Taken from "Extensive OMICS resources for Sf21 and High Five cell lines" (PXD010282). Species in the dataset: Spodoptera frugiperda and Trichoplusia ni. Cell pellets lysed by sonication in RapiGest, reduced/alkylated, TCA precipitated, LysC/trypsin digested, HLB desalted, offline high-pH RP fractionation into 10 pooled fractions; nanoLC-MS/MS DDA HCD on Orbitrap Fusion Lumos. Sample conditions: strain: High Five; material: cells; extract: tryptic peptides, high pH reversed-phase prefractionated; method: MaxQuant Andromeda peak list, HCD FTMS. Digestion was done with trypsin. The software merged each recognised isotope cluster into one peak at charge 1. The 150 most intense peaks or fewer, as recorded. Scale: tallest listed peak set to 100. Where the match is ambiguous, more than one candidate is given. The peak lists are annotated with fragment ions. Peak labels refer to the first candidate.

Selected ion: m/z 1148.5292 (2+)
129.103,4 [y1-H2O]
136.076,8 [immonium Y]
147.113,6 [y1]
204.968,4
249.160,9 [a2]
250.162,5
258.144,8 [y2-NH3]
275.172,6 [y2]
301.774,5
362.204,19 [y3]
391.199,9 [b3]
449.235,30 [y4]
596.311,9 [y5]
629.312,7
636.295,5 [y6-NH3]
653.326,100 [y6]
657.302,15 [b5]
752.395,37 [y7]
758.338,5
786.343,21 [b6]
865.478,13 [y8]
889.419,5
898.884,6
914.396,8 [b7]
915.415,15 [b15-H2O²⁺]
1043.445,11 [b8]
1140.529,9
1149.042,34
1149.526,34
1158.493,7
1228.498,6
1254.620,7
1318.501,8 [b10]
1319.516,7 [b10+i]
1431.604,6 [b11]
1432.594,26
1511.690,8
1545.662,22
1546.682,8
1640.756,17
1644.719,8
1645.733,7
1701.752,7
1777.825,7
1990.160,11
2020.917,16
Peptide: YINEHEQEDC(+57.02)LLVGFSSQK
Estimated probability: 99%
Mods: carbamidomethylation on C10
Elemental formula: C99H150N26O35S
Calculated mass: 2295.0478 Da
Bond coverage: 14 of 18
Neutral mass: 2295.044 Da